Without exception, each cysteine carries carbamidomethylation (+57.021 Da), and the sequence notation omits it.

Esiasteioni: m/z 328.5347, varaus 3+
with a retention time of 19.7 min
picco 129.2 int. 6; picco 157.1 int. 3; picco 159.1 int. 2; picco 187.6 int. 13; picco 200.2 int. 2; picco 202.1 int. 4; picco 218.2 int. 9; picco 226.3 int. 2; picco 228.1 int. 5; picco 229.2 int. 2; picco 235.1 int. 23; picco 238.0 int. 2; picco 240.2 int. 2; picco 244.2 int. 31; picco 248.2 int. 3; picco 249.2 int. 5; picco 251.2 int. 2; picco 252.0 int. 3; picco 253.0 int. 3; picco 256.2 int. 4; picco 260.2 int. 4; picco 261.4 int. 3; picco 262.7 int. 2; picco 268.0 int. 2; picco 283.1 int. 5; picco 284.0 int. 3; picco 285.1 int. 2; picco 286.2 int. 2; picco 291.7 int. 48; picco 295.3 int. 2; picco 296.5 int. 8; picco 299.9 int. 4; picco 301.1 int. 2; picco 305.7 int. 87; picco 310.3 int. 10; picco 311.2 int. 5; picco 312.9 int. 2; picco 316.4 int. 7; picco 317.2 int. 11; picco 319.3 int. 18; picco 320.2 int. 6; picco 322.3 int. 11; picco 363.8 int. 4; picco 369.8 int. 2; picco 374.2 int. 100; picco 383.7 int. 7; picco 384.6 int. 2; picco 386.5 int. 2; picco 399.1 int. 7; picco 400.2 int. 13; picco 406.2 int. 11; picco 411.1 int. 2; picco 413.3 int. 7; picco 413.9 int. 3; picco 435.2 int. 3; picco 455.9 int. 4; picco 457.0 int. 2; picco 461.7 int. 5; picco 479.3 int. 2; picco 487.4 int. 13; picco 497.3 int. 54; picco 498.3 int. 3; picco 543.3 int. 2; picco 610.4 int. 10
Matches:
- GDKPVLGVAK [0.99]
Chemical formula: C44H78N12O13
Precursor mass error: +1.2 ppm
Matched intensity: 56%
Cleavages seen: 5 of 9
Protein match: Uncharacterized protein (NWMN_0860, A0A0H3K7T7)
Organism: Staphylococcus aureus
Precursor neutral mass: 982.582 Da
Stretches of unproven order: G1-D2, K3-V5, A9-K10
Interpreted peaks: 218.2 = y2 | 317.2 = y3 | 374.2 = y4 | 187.6 = y4^2 | 487.4 = y5 | 244.2 = y5^2 | 406.2 = y8^2 | 497.3 = b5 | 249.2 = b5^2 | 610.4 = b6 | 305.7 = b6^2 | 283.1 = b3-H2O | 498.3 = b5 13C

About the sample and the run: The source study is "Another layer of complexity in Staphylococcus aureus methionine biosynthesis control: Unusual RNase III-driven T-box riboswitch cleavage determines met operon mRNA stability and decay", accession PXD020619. The sample was sourced from Staphylococcus aureus subsp. aureus str. Newman. The sample: strain: Newman; material: cells; medium: chemically defined medium without methionine; treatment: methionine addition after methionine deprivation; dose: 10 mM methionine; time: 240 min after methionine addition; method: Orbitrap Elite, label-free. Digestion of the proteins employed trypsin. The technique used to fragment the peptides was CID. Fragment masses are of low resolution, good to about 0.5 m/z.